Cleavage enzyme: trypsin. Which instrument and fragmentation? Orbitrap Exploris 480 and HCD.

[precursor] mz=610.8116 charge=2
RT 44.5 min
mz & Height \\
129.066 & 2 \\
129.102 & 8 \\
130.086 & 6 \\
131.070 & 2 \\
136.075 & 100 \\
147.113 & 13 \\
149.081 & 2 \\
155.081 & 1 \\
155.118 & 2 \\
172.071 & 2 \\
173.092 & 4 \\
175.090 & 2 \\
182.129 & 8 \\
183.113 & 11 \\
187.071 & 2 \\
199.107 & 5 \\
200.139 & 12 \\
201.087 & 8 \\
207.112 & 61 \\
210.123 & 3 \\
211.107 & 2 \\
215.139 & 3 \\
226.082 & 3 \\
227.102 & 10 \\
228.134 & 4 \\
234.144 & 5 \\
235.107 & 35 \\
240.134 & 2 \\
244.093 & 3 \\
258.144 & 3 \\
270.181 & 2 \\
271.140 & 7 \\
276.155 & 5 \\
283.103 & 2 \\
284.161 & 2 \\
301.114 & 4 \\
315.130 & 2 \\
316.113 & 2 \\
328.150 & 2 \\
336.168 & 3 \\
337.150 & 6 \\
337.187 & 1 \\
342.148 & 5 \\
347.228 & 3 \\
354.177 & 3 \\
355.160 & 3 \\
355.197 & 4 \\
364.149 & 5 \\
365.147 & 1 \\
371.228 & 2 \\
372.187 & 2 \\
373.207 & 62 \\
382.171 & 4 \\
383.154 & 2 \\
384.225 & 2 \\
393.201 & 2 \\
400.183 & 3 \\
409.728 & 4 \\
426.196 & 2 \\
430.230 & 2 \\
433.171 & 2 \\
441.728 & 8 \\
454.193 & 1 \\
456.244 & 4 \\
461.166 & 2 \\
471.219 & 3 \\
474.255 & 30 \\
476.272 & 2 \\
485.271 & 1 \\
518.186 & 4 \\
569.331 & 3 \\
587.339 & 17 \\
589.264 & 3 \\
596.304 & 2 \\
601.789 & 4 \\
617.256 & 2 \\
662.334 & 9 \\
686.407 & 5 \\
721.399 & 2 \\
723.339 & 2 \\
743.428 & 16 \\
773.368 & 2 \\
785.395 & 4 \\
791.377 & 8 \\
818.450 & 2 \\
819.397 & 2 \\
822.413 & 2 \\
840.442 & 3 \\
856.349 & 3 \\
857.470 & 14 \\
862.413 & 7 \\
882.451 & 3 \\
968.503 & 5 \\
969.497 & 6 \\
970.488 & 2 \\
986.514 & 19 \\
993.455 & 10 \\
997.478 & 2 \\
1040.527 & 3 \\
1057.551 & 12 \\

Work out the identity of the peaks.
136.075  immonium Y
373.207  y(3)
207.112  a(2)
235.107  b(2)
474.255  y(4)
986.514  y(9)
587.339  y(5)
743.428  y(7)
857.470  y(8)
147.113  y(1)
1057.551  y(10)
227.102  PE internal
129.102  y(1)-18
201.087  AE internal
271.140  NGV internal
130.086  y(1)-17
276.155  y(2)
968.503  y(9)-18
364.149  b(3)
199.107  TP internal
686.407  y(6)
355.197  y(3)-18
518.186  b(5)-17
173.092  AE-28 internal
301.114  ENG internal
456.244  y(4)-18
258.144  y(2)-18
840.442  y(8)-17
226.082  EN-18 internal
1040.527  y(10)-17
215.139  IT internal
569.331  y(5)-18
244.093  EN internal
400.183  ENGV internal
617.256  b(6)-17
172.071  NG internal
283.103  ENG-18 internal
384.225  NGVI internal
328.150  TPE internal
315.130  AEN internal
270.181  GVI internal
371.228  GVIT internal
461.166  b(4)-17

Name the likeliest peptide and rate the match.
- YAENGVITPEK [99%]
Apparently also in the isolation window: QVMAEGEELSK/2 at m/z 610.79, with b(2) 228.134, y(2) 234.144, y(3) 347.228, y(4) 476.272, y(6) 662.334, y(7) 791.377, y(8) 862.413, y(9) 993.455